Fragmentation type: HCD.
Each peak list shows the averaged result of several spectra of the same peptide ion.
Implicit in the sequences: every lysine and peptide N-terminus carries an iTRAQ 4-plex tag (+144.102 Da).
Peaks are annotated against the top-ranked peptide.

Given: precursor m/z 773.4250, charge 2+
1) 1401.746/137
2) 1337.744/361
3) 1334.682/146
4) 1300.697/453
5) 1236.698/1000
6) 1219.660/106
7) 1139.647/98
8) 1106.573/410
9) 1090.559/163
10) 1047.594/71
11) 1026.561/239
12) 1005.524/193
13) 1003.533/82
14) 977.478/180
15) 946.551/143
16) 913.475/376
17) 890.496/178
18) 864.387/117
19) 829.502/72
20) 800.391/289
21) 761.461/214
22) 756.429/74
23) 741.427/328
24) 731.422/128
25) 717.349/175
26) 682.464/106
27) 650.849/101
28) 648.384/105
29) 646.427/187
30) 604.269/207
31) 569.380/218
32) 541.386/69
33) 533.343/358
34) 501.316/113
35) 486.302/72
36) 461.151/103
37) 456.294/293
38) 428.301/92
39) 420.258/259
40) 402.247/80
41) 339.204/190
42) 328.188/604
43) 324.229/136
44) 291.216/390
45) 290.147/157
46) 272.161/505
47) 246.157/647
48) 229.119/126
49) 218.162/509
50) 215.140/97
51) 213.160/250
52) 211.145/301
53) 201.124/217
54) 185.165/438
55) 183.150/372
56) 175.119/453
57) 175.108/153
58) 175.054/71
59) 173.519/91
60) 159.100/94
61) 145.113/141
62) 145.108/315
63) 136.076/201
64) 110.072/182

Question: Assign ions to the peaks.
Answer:
* 145.108 = tag ion
* 175.119 = y1
* 218.162 = a1
* 246.157 = b1
* 290.147 = y2
* 324.229 = internal PLL
* 428.301 = a3
* 456.294 = b3
* 541.386 = a4
* 569.380 = b4
* 604.269 = y5
* 650.849 = y11^2+
* 682.464 = b5
* 717.349 = y6
* 741.427 = precursor-64^2+
* 800.391 = y7-64
* 829.502 = b6
* 864.387 = y7
* 913.475 = y8-64
* 977.478 = y8
* 1026.561 = y9-64
* 1090.559 = y9
* 1139.647 = y10-64
* 1236.698 = y11-64
* 1300.697 = y11

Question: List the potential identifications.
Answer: {"TPLLLM[Oxidation]LGQEDR": 0.99}